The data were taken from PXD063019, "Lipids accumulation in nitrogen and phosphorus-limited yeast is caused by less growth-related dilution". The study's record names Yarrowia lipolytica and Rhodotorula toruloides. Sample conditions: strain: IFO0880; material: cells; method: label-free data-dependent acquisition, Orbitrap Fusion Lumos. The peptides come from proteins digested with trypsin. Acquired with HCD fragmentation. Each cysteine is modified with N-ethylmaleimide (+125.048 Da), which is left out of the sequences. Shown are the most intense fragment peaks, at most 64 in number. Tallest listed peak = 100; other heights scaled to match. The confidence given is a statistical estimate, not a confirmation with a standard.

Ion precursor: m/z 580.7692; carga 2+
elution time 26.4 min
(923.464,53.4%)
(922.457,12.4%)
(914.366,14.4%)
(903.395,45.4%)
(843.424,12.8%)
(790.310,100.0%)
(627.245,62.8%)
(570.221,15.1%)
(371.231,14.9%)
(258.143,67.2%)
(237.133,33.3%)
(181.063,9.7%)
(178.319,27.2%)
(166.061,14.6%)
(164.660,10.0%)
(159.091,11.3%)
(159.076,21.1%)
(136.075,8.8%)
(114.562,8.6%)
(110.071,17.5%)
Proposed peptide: TGVIYGGNEHN, probability 99%
Chemical formula: C49H73N15O18; Intensity explained: 63%; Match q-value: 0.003; Peptide ends: one end was not made by the enzyme; Order not shown by the fragments: T1-G2, G7-N11
What each peak is:
(923.464,53.4%) unassigned
(922.457,12.4%) unassigned
(914.366,14.4%) unassigned
(903.395,45.4%) y8
(843.424,12.8%) unassigned
(790.310,100.0%) y7
(627.245,62.8%) y6
(570.221,15.1%) y5
(371.231,14.9%) b4
(258.143,67.2%) b3
(237.133,33.3%) unassigned
(181.063,9.7%) unassigned
(178.319,27.2%) unassigned
(166.061,14.6%) unassigned
(164.660,10.0%) unassigned
(159.091,11.3%) unassigned
(159.076,21.1%) b2
(136.075,8.8%) Imm-Y
(114.562,8.6%) unassigned
(110.071,17.5%) Imm-H